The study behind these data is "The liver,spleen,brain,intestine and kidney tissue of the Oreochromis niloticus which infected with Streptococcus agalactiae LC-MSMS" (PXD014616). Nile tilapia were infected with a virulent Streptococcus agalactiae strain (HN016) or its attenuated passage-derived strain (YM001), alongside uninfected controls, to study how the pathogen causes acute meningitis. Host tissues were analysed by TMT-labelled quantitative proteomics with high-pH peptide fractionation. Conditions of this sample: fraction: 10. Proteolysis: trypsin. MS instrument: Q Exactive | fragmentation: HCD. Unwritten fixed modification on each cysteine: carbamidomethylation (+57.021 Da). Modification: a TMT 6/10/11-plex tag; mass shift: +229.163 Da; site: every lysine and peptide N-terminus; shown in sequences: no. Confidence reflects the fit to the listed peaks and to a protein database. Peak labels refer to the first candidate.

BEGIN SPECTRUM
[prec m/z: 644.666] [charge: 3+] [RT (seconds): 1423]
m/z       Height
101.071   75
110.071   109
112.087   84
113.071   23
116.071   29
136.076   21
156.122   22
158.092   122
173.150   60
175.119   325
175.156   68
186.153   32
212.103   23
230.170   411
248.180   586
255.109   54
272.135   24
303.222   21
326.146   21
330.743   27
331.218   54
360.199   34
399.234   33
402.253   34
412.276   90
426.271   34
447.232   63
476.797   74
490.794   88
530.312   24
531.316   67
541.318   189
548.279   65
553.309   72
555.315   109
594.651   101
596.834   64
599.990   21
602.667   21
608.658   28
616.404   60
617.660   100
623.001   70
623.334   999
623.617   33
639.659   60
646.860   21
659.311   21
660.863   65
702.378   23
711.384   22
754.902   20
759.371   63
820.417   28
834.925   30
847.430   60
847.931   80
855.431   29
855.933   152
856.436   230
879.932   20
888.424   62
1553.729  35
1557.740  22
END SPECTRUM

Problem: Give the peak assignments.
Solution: 175.119 -> y(1) +R, 360.199 -> y(3) +AN, 447.232 -> y(4) +S, 548.279 -> y(5) +T, 331.218 -> b(1) +T, 426.271 -> b(3)^2 +KY, 490.794 -> b(4)^2 +E, 555.315 -> b(5)^2 +E, 158.092 -> y(1)-NH3, 272.135 -> y(2)-NH3, 659.311 -> y(6)-NH3, 759.371 -> y(7)-CH4SO, 303.222 -> a(1), 623.334 -> parent-CH4SO^3, 101.071 -> imm(Q), 112.087 -> imm(R-NH3), 136.076 -> imm(Y), 230.170 -> tag ion

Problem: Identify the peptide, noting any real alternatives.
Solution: TKYEEM(+15.99)QTSANR
Match confidence: 0.99
Close rivals: n/a

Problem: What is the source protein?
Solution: Keratin 8 (krt8, I3JRI8), residues 305 to 316.

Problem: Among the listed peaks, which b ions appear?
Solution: b1, b3, b4 and b5.

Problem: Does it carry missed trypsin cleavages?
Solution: Yes, 1: after K2.